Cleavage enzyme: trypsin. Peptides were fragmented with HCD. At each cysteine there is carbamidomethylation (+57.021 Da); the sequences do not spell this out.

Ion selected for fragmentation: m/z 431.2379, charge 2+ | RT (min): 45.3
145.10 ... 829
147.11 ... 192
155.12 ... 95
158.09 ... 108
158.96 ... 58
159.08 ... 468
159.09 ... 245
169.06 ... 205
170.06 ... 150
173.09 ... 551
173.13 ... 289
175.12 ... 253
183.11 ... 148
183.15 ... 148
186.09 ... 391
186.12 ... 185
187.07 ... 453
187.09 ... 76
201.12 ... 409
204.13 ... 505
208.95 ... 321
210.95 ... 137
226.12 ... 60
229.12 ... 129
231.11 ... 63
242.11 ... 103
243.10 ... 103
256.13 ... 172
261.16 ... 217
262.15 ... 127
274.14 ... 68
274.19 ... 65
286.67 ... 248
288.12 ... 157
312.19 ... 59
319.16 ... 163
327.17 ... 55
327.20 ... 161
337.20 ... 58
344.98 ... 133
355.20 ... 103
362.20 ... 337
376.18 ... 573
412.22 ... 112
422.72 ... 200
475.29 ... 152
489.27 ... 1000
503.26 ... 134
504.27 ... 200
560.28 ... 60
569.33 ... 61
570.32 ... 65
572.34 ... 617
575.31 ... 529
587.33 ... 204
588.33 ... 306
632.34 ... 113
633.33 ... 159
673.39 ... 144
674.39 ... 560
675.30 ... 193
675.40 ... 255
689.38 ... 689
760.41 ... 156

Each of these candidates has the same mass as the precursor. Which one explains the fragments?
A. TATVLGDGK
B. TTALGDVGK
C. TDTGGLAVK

Answer: A

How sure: near certain, 99%
Ion assignments: 145.10 is a2 | 147.11 is y1 | 173.09 is b2 | 186.12 is y2-H2O | 204.13 is y2 | 256.13 is b3-H2O | 274.14 is b3 | 319.16 is y3 | 355.20 is b4-H2O | 376.18 is y4 | 422.72 is precursor-NH3^2 | 489.27 is y5 | 570.32 is y6-H2O | 588.33 is y6 | 689.38 is y7 | 760.41 is y8